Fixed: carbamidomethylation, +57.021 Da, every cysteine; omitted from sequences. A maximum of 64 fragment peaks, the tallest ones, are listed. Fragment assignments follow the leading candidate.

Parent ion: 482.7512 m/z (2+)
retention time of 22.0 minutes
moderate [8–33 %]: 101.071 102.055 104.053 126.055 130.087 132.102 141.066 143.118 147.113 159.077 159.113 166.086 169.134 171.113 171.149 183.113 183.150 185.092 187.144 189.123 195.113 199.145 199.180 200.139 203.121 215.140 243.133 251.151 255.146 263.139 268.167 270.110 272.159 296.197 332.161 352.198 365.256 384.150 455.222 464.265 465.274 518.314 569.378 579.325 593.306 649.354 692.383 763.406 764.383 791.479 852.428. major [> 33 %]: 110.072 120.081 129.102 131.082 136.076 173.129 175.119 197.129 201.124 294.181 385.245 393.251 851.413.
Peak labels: 175.12 -> y1, 518.31 -> y4, 649.35 -> y5, 764.38 -> y6, 851.41 -> y7, 201.12 -> b2, 251.15 -> y4-17^2+, 183.11 -> b2-18, 173.13 -> a2, 104.05 -> imm. M
Shortlist:
* ISDMIMVR: near certain, 99%
Monoisotopic mass: 963.4882 Da
Error: -0.3 ppm
From protein: Pre-mRNA-splicing factor RSE1 (RSE1, Q04693)
Location: 725-732
Organism: Saccharomyces cerevisiae
Precursor neutral mass: 963.488 Da

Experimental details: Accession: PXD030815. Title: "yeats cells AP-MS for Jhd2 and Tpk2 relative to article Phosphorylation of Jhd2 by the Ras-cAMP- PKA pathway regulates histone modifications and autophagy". The biological source of the sample is Saccharomyces cerevisiae. Protease for the digest: trypsin. MS instrument: Q Exactive HF | fragmentation: HCD.